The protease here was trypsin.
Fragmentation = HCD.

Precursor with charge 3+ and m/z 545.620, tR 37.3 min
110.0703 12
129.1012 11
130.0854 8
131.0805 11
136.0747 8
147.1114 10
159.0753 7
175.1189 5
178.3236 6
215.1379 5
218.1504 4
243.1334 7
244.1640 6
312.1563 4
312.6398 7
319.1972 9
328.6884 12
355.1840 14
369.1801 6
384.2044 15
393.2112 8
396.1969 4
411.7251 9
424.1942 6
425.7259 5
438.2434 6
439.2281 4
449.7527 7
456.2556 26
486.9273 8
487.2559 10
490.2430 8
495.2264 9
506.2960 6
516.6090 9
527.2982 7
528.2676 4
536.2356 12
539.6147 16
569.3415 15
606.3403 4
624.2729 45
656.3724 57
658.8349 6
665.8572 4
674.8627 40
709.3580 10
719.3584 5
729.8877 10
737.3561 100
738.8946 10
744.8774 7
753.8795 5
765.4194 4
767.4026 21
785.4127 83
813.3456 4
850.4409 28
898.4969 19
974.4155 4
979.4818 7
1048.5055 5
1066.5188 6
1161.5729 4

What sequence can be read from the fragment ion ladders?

A neutral mass of 1633.838 Da follows from the precursor at m/z 545.620 with charge 3+.

The y series is read from the C-terminus and starts from water plus a proton (19.018):
y1 147.1114: +128.0936 = K
y2 218.1504: +71.0390 = A
y3 319.1972: +101.0468 = T
y4 456.2556: +137.0584 = H
y5 569.3415: +113.0859 = L/I
y6 656.3724: +87.0309 = S
y7 785.4127: +129.0403 = E
y8 898.4969: +113.0842 = L/I
The last y ion falls 736.35 short of MH+, which corresponds to a stretch of undetermined residues

The b series is read from the N-terminus and starts from a proton (1.007):
b2 159.0753: +158.0680 = tentatively A + S, or G + T, order unknown
b4 424.1942: +265.1189 = tentatively H + Q, order unknown
b5 495.2264: +71.0322 = A
b6 624.2729: +129.0465 = E
b7 737.3561: +113.0832 = L/I
b8 850.4409: +113.0848 = L/I
b9 979.4818: +129.0409 = E
b10 1066.5188: +87.0370 = S

Result: [158.0680][265.1189]AELLESLHTAK, incomplete where a mass is shown. Any L could be I.

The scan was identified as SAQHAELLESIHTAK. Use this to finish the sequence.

- SA: calculated 158.069, observed 158.0680
- QH: calculated 265.117, observed 265.1189
Total: 1633.842 Da calculated, 1633.838 Da from the precursor.

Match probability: 99%
Matched peaks: imm(H) at 110.07, y1-H2O at 129.10, y1-NH3 at 130.09, a2 at 131.08, y1 at 147.11, b2 at 159.08, int. EL-CO at 215.14, y2 at 218.15, int. EL at 243.13, b6++ at 312.64, y3 at 319.20, y6++ at 328.69, b7++ at 369.18, y7-H2O++ at 384.20, y7++ at 393.21, a4 at 396.20, b4 at 424.19, b8++ at 425.73, y4-H2O at 438.24, y4-NH3 at 439.23, y8++ at 449.75, y4 at 456.26, b9++ at 490.24, b5 at 495.23, y9++ at 506.30, y14+++ at 516.61, p-H2O+++ at 539.61, y5 at 569.34, y11++ at 606.34, b6 at 624.27, y6 at 656.37, b12++ at 658.83, y12-H2O++ at 665.86, y12++ at 674.86, b13++ at 709.36, y13-H2O++ at 729.89, b7 at 737.36, y13++ at 738.89, b14++ at 744.88, y7-H2O at 767.40, y7 at 785.41, b8 at 850.44, y8 at 898.50, b9 at 979.48, b10-H2O at 1048.51, b10 at 1066.52, b11-H2O at 1161.57